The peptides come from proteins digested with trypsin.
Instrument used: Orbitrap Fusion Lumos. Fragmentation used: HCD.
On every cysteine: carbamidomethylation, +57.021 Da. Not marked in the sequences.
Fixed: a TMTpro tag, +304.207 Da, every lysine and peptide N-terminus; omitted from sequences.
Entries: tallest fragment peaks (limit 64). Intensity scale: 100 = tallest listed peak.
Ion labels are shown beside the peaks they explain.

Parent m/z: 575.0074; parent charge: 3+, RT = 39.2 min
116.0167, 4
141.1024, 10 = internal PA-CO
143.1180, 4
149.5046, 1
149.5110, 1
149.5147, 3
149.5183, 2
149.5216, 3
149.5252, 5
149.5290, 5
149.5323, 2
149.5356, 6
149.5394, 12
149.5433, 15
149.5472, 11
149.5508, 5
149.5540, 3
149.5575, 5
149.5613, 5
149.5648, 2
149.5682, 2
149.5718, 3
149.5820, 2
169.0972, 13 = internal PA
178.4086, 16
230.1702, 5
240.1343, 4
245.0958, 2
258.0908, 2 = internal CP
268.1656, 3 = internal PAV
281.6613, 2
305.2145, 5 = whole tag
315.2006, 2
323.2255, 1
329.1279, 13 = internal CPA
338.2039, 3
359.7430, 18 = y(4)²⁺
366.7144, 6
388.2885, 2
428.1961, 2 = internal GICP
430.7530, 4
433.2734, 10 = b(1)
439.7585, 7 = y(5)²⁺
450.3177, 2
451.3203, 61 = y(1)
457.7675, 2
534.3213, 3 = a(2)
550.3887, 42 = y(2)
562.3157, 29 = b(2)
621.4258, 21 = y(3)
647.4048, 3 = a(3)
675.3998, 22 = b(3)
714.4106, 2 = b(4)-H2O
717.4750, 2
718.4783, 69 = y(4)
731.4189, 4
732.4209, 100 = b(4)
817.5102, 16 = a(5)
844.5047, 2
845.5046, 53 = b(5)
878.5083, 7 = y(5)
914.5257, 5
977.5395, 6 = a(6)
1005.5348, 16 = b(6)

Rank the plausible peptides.
QELGICPAVK [almost certain, 99%]

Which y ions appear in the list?
y1, y2, y3, y4 and y5.